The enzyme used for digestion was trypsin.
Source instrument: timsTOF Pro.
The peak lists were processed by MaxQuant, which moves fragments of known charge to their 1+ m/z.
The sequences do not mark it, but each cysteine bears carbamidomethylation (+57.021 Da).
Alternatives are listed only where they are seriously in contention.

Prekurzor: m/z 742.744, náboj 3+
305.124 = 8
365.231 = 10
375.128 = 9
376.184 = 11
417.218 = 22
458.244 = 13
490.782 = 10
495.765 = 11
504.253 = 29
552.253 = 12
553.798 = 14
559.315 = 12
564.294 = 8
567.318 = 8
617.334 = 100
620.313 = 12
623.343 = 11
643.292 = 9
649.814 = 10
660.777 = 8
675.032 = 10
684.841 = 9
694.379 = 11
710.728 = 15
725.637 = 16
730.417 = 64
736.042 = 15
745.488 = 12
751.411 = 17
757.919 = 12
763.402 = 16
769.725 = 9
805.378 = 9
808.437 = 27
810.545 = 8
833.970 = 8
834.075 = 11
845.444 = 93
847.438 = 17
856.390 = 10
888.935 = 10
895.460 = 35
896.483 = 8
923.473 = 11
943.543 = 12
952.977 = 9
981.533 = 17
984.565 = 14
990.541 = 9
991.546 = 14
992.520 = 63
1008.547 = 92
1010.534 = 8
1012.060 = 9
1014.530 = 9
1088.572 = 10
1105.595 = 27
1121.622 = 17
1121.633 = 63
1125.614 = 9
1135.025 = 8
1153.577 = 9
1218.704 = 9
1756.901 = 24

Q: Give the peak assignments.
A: 417.22: y(3) +NQR, 504.25: y(4) +S, 617.33: y(5) +L, 730.42: y(6) +I, 845.44: y(7) +D, 992.52: y(8) +F, 1105.60: y(9) +L, 1218.70: y(10) +I, 751.41: b(8), 808.44: b(9) +G, 895.46: b(10) +S, 1008.55: b(11) +L, 1121.63: b(12) +I, 1088.57: y(9)-NH3, 1012.06: y(19)-NH3^2, 620.31: b(7)-H2O, 990.54: b(11)-H2O, 495.77: b(11)-H2O^2, 376.18: internal-LFD

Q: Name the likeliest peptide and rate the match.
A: VSVAGHSLGSLILFDILSNQR, probability 0.99

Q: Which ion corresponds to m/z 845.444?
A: It is y(7) at m/z 845.444: the last 7 residues (DILSNQR), charge 1+.

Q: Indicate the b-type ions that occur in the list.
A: b8, b9, b10, b11 and b12.